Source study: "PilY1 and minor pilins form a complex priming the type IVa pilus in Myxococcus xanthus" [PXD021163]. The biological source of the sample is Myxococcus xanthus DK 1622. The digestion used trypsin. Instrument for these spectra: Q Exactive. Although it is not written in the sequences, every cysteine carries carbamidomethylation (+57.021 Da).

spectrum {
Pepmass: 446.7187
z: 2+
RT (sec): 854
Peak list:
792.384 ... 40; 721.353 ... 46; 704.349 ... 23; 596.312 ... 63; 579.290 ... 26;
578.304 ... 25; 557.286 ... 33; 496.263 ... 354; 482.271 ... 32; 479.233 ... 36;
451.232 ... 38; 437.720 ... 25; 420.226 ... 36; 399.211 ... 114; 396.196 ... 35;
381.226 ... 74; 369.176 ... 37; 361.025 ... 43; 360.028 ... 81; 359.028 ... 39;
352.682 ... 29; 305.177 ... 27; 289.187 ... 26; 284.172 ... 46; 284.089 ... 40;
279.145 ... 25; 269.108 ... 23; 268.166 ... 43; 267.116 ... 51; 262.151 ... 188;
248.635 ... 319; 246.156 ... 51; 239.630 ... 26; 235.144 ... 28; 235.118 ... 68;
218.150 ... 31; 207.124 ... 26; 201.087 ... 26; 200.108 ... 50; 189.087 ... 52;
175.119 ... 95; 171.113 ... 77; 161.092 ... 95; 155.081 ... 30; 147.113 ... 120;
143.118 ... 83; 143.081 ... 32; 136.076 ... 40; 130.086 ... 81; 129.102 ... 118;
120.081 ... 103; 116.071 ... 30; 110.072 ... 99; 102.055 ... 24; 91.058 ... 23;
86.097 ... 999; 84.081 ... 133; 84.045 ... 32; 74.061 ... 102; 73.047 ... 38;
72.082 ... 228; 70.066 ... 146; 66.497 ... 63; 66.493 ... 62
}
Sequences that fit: {"TSFHMAAK": "90%"}
Bonds covered: 7 of 7 | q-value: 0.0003 | Protein's organism: Myxococcus xanthus | Neutral mass: 891.423 Da | Residues whose order the peaks leave open: none
Labelled peaks: 74.061: a(1), 84.081: immonium K-NH3, 110.072: immonium H, 120.081: immonium F, 129.102: y(1)-H2O, 130.086: y(1)-NH3, 147.113: y(1), 161.092: a(2), 189.087: b(2), 218.150: y(2), 279.145: y(5)^2, 289.187: y(3), 352.682: y(6)^2, 396.196: y(7)^2, 420.226: y(4), 437.720: p-H2O^2, 557.286: y(5), 704.349: y(6)